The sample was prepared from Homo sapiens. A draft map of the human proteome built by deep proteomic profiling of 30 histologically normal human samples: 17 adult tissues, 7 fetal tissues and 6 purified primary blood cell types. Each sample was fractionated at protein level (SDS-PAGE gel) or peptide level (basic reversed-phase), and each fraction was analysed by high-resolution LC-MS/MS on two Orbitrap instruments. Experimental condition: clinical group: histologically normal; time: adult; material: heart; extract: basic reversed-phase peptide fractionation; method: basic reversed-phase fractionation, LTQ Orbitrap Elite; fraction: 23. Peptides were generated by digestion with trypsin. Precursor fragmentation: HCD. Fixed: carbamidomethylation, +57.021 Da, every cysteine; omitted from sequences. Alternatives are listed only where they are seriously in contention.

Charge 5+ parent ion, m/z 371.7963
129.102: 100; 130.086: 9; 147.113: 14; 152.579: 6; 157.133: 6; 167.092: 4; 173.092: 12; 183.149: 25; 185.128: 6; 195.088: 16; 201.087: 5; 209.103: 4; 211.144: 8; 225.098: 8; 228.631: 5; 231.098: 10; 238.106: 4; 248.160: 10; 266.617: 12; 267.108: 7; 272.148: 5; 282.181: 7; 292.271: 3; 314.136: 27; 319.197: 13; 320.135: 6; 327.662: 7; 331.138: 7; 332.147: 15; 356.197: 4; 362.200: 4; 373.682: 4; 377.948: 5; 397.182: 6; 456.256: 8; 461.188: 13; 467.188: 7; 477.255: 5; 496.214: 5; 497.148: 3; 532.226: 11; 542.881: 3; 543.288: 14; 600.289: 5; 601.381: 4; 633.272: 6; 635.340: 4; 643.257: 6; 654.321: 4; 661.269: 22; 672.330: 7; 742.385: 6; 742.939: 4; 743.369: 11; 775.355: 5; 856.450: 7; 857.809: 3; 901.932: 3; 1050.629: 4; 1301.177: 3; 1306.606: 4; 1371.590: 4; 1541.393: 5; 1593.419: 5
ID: GHHEAEIKPLAQ[Deamidated]SHATK
Assignment confidence: confident
Formula: C80H127N25O26; Monoisotopic mass: 1853.9384 Da; Error: +3.6 ppm; Intensity explained: 82%; Protein: Myoglobin (MB, P02144); Protein positions: 81-97; Measured neutral mass: 1853.945 Da; Stretches of unproven order: G1-H2, I7-K8
Fragment matches: 129.10 y(1)-H2O, 130.09 y(1)-NH3, 147.11 y(1), 157.13 internal LA-CO, 167.09 a(2), 173.09 internal AT, 183.15 internal PL-CO, 185.13 internal LA, 195.09 b(2), 201.09 internal EA, 209.10 internal HA, 211.14 internal PL, 225.10 internal SH, 228.63 y(4)^2, 231.10 b(4)^2, 248.16 y(2), 266.62 b(5)^2, 267.11 internal HE, 272.15 y(5)^2, 282.18 internal PLA, 314.14 b(3)-H2O, 319.20 y(3), 327.66 y(6)-H2O^2, 331.14 b(6)^2, 332.15 b(3), 397.18 internal SHAT, 456.26 y(4), 461.19 b(4), 467.19 internal HEAE, 477.26 y(9)^2, 532.23 b(5), 543.29 y(5), 633.27 a(6), 643.26 b(6)-H2O, 654.32 y(6)-H2O, 661.27 b(6), 672.33 y(6), 743.37 y(7), 856.45 y(8)